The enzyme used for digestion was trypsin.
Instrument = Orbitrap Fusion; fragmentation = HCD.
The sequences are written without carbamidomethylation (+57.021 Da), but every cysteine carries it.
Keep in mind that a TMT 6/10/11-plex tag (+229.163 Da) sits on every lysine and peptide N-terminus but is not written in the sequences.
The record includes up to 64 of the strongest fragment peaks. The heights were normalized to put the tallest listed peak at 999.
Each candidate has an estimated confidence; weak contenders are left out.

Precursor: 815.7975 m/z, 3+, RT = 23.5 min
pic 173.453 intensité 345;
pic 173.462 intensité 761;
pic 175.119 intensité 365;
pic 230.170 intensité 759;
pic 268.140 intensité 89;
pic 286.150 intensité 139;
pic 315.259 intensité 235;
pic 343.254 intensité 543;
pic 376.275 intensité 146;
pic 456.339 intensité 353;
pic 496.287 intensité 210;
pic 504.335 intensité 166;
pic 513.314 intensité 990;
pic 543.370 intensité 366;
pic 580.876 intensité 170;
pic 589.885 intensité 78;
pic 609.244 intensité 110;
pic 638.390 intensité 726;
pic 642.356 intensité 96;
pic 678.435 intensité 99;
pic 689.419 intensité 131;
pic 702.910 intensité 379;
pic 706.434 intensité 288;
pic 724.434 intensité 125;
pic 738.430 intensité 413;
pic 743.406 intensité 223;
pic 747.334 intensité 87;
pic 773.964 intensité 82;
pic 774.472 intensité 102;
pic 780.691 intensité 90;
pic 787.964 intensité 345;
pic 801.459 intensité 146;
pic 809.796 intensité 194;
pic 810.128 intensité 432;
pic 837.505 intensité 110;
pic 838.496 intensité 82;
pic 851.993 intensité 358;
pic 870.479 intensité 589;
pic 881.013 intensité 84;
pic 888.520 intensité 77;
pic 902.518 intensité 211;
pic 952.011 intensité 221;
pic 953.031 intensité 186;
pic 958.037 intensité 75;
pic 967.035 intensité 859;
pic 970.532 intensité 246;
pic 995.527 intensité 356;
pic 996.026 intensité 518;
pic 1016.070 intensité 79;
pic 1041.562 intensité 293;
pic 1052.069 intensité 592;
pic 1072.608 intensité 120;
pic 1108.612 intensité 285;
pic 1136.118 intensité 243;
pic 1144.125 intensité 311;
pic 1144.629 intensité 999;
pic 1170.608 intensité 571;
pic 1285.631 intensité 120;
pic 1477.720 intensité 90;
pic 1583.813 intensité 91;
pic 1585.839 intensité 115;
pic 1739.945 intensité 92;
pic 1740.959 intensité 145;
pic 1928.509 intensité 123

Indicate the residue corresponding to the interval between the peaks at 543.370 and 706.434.
Between the peaks lies a gap of 163.064, matching tyrosine (Y), for which the residue mass is 163.063.

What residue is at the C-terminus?
Residue: arginine (R).

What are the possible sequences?
ILSYPKDEAVQTEPIQR
Confidence: confident

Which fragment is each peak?
| m/z | ion |
|---|---|
| 175.119 | y1 |
| 230.170 | whole tag |
| 286.150 | y2-NH3 |
| 315.259 | a1 |
| 343.254 | b1 |
| 456.339 | b2 |
| 496.287 | y4-NH3 |
| 513.314 | y4 |
| 543.370 | b3 |
| 580.876 | b6++ |
| 638.390 | b7++ |
| 642.356 | y5 |
| 678.435 | a4 |
| 702.910 | b8++ |
| 706.434 | b4 |
| 738.430 | b9++ |
| 743.406 | y6 |
| 787.964 | b10++ |
| 809.796 | precursor-H2O+++ |
| 810.128 | precursor-NH3+++ |
| 851.993 | b11++ |
| 870.479 | y13++ |
| 902.518 | b12++ |
| 952.011 | y14++ |
| 958.037 | b13-H2O++ |
| 967.035 | b13++ |
| 970.532 | y8 |
| 995.527 | y15++ |
| 996.026 | y15++ isotope |
| 1041.562 | y9 |
| 1052.069 | y16++ |
| 1170.608 | y10 |
| 1285.631 | y11 |
| 1739.945 | y13 |
| 1740.959 | y13 isotope |

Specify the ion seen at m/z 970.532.
m/z 970.532 corresponds to y8, i.e. the last 8 residues (VQTEPIQR), charge 1+.

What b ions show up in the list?
b1, b2, b3, b4, b6, b7, b8, b9, b10, b11, b12 and b13.